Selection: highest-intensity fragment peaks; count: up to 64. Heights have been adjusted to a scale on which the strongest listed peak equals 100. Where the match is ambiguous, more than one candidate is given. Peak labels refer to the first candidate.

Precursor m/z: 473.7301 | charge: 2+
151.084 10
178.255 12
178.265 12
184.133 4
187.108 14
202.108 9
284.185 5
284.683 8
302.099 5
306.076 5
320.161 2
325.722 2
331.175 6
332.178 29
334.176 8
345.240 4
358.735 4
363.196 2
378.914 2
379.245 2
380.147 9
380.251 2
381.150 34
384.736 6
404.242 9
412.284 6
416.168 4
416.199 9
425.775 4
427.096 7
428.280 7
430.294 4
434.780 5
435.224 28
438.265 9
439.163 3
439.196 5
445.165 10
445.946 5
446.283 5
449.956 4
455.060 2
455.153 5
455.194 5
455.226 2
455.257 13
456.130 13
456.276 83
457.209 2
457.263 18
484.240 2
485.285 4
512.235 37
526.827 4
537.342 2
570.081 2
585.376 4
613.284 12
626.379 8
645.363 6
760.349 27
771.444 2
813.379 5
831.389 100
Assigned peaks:
y2 187.108
y3 334.176
y4 435.224
y6 645.363
b3 302.099
b5 512.235
b6 613.284
b7 760.349
b8 831.389
b8-H2O 813.379
a5 484.240
int(TFA) 320.161
What it could be: {"GEDPITFAP": "very high, 99%"}
PTMs: none
Chemical formula: C43H63N9O15
Mass error: +1.4 ppm
Matched intensity: 36%
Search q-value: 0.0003
From protein: Tyrosine-protein phosphatase non-receptor type 12 (PTPN12, Q05209)
Position in protein: 151-159
Organism: Homo sapiens
Precursor neutral mass: 945.446 Da
Residues whose order the peaks leave open: G1-D3, P4-I5

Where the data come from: The biological source of the sample is Homo sapiens. Immunopeptidomics atlas of medulloblastoma: HLA class I and class II peptides were immunoprecipitated from tumors of patients and sequenced by LC-MS/MS to find tumor-associated antigens, compared against a benign immunopeptidome database and integrated with transcriptomic and epigenetic data. Each tumor gives HLA class I and, for some, class II eluates, often with repeated injections. The analysis was done without digesting the sample with a protease. These are CID spectra acquired on Orbitrap Fusion Lumos.